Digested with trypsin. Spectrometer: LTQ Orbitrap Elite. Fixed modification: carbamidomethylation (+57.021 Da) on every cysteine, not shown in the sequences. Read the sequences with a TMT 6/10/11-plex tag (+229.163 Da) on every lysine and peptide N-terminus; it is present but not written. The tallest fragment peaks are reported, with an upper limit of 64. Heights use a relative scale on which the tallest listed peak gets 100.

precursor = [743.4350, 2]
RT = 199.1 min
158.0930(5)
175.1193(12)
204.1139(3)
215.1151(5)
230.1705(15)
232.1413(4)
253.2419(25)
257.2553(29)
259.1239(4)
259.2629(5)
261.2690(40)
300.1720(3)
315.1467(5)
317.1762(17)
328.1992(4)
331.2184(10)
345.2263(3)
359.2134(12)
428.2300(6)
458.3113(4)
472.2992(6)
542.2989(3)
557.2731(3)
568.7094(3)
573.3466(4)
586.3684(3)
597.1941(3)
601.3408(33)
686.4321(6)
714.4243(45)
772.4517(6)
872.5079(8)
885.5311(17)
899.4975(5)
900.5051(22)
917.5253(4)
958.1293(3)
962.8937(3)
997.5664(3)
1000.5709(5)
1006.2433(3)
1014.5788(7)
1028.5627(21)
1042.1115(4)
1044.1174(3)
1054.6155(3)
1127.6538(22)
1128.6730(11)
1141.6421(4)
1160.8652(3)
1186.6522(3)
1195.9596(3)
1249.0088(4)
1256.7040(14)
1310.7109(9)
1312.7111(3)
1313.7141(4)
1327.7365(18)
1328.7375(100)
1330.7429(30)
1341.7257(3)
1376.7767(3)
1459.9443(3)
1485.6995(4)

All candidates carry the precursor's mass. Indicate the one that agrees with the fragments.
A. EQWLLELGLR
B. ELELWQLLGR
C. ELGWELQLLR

It is B, ELELWQLLGR.

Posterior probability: 0.99
Peak identities: {"175.1193": "y1", "232.1413": "y2", "345.2263": "y3", "458.3113": "y4", "586.3684": "y5", "772.4517": "y6", "885.5311": "y7", "1014.5788": "y8", "1127.6538": "y9", "359.2134": "b1", "472.2992": "b2", "601.3408": "b3", "714.4243": "b4", "900.5051": "b5", "1028.5627": "b6", "1141.6421": "b7", "158.0930": "y1-NH3", "215.1151": "y2-NH3", "328.1992": "y3-NH3", "331.2184": "a1", "573.3466": "a3", "686.4321": "a4", "872.5079": "a5", "1000.5709": "a6", "428.2300": "int. LWQ", "542.2989": "int. LELW", "557.2731": "int. ELWQ", "230.1705": "tag ion"}